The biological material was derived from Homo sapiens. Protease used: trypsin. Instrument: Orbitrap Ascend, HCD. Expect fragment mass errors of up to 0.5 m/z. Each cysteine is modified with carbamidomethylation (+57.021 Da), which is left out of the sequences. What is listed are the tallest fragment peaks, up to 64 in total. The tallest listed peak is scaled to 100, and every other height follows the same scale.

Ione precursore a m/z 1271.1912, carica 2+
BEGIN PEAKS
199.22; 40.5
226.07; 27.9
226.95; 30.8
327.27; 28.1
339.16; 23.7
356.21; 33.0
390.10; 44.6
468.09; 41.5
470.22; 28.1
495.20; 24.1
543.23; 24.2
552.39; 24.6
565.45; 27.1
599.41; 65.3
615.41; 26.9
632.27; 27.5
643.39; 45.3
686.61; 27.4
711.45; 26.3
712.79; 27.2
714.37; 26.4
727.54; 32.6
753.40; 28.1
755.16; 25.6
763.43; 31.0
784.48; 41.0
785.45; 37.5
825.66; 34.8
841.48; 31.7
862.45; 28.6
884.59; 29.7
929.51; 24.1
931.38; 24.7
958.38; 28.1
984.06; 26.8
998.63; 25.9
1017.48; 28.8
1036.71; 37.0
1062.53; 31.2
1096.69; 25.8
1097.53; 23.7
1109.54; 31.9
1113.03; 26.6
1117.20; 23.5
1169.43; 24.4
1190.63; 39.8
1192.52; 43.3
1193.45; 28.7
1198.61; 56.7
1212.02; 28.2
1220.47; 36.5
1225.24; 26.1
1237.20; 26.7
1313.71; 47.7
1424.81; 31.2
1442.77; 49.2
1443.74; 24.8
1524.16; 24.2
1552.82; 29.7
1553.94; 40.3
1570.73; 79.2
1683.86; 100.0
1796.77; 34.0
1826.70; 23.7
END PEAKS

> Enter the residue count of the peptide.
Residues: 22.

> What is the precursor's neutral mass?
2540.368 Da, which is the difference m/z − 1.00728 multiplied by 2.

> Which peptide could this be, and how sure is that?
IIYLNQLLQEDSLNVADLTSLR[Label:13C(6)15N(4)]
Estimated confidence: 99%

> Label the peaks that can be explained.
a2 (199.22) | b3 (390.10) | y5 (599.41) | y6 (714.37) | y7 (785.45) | b7-NH3 (841.48) | y8 (884.59) | y9 (998.63) | y11 (1198.61) | y12 (1313.71) | y13 (1442.77) | y13 isotope (1443.74) | y14-H2O (1552.82) | y14 (1570.73) | y15 (1683.86) | y16 (1796.77)

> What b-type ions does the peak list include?
b3.

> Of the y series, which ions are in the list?
y5, y6, y7, y8, y9, y11, y12, y13, y14, y15 and y16.

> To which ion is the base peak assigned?
The peak at m/z 1683.86 comes from y15, that is, the last 15 residues (LQEDSLNVADLTSLR), charge 1+.